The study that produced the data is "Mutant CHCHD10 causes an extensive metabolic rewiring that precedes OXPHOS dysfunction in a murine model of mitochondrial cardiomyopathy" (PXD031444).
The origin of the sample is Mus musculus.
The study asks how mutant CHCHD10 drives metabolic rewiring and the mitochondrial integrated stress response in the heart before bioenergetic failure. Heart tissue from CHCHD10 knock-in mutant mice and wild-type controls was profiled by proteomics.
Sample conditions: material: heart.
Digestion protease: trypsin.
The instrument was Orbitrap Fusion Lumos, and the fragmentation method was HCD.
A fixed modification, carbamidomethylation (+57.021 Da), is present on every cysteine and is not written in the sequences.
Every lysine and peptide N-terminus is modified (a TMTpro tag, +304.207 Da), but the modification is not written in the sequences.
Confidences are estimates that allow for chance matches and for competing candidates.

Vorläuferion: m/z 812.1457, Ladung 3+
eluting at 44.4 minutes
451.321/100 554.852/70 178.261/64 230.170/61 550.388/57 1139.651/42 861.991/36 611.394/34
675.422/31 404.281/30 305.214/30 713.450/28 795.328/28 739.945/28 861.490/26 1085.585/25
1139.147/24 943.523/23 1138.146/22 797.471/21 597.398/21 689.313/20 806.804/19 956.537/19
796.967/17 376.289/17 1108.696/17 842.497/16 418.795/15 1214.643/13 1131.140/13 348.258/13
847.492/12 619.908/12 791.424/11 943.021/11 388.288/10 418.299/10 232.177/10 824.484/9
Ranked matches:
- VKGTNIQENEYVK - 99%
Mods: only the fixed ones
Monoisotopic mass: 2433.4049 Da
Mass error: +4.3 ppm
Share of listed intensity explained: 62%
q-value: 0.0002
Protein match: Protein pelota homolog (Pelo, Q80X73)
Organism: Mus musculus
Neutral mass: 2433.415 Da
Residues the ladder does not order: G3-N5
Ion assignments: 451.32 [y1], 550.39 [y2], 713.45 [y3], 842.50 [y4], 956.54 [y5], 1085.59 [y6], 404.28 [b1], 418.80 [b2^2], 1108.70 [b5], 554.85 [b5^2], 611.39 [b6^2], 675.42 [b7^2], 739.95 [b8^2], 796.97 [b9^2], 861.49 [b10^2], 943.02 [b11^2], 824.48 [y4-18], 376.29 [a1], 305.21 [tag ion], 797.47 [b9^2 M+1], 861.99 [b10^2 M+1], 943.52 [b11^2 M+1]